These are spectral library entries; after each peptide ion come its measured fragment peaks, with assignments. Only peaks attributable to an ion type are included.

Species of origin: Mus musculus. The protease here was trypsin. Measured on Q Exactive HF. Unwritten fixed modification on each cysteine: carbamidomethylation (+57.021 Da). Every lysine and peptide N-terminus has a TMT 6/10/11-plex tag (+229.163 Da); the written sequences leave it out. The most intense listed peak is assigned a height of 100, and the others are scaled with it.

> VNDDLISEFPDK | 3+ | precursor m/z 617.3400
102.056|11.9% <immonium E>;
120.081|64.7% <immonium F>;
183.113|7.9% <internal IS-H2O>;
185.093|5.8% <internal PD-CO>;
189.087|5.3% <internal SE-CO>;
199.071|3.5% <internal SE-H2O>;
201.124|35.4% <internal IS>;
213.087|7.5% <internal PD>;
217.082|8.3% <internal SE>;
229.118|8.3% <internal DL>;
230.171|58.0% <cleaved tag>;
294.682|13.8% <y3^2+>;
301.244|4.1% <a1>;
329.239|10.1% <b1>;
376.276|69.7% <y1>;
443.283|4.7% <b2>;
491.303|26.9% <y2>;
558.310|15.8% <b3>;
588.357|53.2% <y3>;
673.337|100.0% <b4>;
735.426|7.1% <y4>;
758.426|7.3% <a5>;
786.421|53.3% <b5>;
871.511|3.1% <a6>;
899.507|7.9% <b6>;
951.498|3.5% <y6>;
968.526|11.5% <b7-H2O>;
986.534|6.0% <b7>;
1115.579|3.4% <b8>
Conf.: 0.99